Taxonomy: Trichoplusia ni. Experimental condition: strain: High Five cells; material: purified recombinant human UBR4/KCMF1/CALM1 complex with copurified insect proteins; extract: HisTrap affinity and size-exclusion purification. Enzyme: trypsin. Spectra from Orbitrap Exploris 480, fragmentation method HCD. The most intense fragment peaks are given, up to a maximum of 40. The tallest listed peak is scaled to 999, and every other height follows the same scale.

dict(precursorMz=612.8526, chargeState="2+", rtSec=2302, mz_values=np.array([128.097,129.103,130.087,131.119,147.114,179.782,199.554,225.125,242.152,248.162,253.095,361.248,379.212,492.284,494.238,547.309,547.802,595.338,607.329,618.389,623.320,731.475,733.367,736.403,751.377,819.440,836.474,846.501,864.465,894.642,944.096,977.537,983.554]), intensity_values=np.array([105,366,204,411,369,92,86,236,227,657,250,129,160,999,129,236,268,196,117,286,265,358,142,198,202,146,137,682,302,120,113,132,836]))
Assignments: 147.114 y1 +K | 248.162 y2 +T | 361.248 y3 +L | 618.389 y6 +SGL | 731.475 y7 +L | 846.501 y8 +D | 983.554 y9 +H | 492.284 y9 2+ | 242.152 b2 +LQ | 379.212 b3 +H | 494.238 b4 +D | 607.329 b5 +L | 751.377 b7 +SG | 864.465 b8 +L | 129.103 y1-H2O | 130.087 y1-NH3 | 547.309 y10-H2O 2+ | 547.802 y10-NH3 2+ | 225.125 b2-NH3 | 733.367 b7-H2O | 836.474 a8 | 253.095 internal-HD
Call: LQHDLSGLLTK
Estimated confidence: secure, 99%
Mass error: +2.7 ppm
Explained intensity: 80%
Source protein: TD and POZ domain-containing protein 5-like (LOC113494595, A0A7E5VKI1)
Protein positions: 178-188
Measured neutral mass: 1223.691 Da